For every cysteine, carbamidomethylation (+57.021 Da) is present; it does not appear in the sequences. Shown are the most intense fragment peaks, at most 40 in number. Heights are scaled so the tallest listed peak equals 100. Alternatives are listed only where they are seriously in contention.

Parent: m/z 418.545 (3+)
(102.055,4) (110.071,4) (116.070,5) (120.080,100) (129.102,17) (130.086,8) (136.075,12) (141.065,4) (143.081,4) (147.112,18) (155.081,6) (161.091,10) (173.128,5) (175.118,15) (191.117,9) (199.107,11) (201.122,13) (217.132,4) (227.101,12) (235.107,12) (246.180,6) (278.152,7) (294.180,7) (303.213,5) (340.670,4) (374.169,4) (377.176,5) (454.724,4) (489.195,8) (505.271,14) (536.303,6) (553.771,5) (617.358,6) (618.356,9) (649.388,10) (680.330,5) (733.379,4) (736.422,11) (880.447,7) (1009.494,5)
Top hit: FPEFDLSDRK
Match probability: 0.99
Chemical formula: C57H84N14O18; Calculated mass: 1252.6088 Da; Explained intensity: 63%; Bond coverage: 8 of 9; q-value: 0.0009; Source protein: Protein DEK-like (LOC116304115, A0A6P8IRP1); Position in protein: 121-130; Order not shown by the fragments: S7-D8
Fragment annotation: {"120.080": "imm F", "147.112": "y1", "129.102": "y1-H2O", "505.271": "y4", "201.122": "LS internal", "227.101": "PE internal", "199.107": "PE-CO internal", "618.356": "y5", "130.086": "y1-NH3", "489.195": "PEFD internal", "880.447": "y7", "173.128": "LS-CO internal", "303.213": "y2", "553.771": "y9++", "1009.494": "y8", "733.379": "y6", "374.169": "b3", "217.132": "a2", "102.055": "imm E"}

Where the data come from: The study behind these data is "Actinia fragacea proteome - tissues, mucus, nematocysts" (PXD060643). The sample material stems from Actinia fragacea. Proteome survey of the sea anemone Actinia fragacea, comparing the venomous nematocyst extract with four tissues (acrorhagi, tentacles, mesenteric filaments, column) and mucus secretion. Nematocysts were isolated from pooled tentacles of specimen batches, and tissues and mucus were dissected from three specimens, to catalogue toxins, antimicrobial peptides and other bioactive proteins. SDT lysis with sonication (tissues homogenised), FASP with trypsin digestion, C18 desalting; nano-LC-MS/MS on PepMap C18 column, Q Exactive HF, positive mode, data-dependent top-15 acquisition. Sample conditions: extract: SDT buffer protein extract, trypsin digest. The protease here was trypsin. The instrument was Q Exactive HF.